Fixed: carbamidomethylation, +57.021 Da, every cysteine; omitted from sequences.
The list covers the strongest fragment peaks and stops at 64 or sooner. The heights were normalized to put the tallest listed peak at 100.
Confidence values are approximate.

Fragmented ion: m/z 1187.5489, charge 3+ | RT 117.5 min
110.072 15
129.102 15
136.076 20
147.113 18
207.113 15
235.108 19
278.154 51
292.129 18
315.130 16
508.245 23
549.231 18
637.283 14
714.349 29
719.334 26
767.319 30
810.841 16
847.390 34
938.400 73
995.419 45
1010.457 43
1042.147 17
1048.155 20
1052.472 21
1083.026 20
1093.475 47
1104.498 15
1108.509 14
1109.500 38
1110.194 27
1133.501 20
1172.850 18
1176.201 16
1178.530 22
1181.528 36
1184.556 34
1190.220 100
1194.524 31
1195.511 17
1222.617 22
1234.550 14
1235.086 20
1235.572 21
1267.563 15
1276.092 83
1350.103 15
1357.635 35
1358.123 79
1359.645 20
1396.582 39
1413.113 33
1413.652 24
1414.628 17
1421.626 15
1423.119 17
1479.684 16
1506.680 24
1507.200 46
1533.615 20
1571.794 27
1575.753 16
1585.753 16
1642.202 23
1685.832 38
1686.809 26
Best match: YAGEQGLQYPTHLINPSASHSDTPETEETEMK
Confidence: 99%
Mods: none
Error: +5.6 ppm
Bonds covered: 18 of 31
Protein: Serine/threonine-protein kinase D1 (PRKD1, Q15139)
Protein's organism: Homo sapiens
Observed mass: 3559.625 Da
Residues the ladder does not order: Y1-A2, E4-Q5, G6-L7, P10-H12, P16-A18, S21-D22, P24-E27, T29-E30
Fragment ions: 147.113: y1; 278.154: y2; 508.245: y4; 637.283: y5; 1093.475: y9; 1194.524: y10; 1396.582: y12; 767.319: y13++; 810.841: y14++; 938.400: y17++; 995.419: y18++; 1108.509: y20++; 1276.092: y23++; 1357.635: y24++; 1421.626: y25++; 1506.680: y27++; 235.108: b2; 292.129: b3; 549.231: b5; 719.334: b7; 847.390: b8; 1010.457: b9; 1571.794: b14; 1685.832: b15; 1083.026: b20++; 129.102: y1-H2O; 1267.563: y23-NH3++; 1413.113: y25-NH3++; 207.113: a2; 1181.528: precursor-H2O+++; 315.130: internal GEQ; 110.072: imm(H); 136.076: imm(Y)

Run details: The sample was taken from Homo sapiens. Sample details: material: prostate tissue (FFPE radical prostatectomy); extract: whole cell protein extract, SAX fractionated; method: Super-SILAC spike-in reference, Q Exactive. Enzymatic digestion was performed using trypsin. Fragmented by HCD.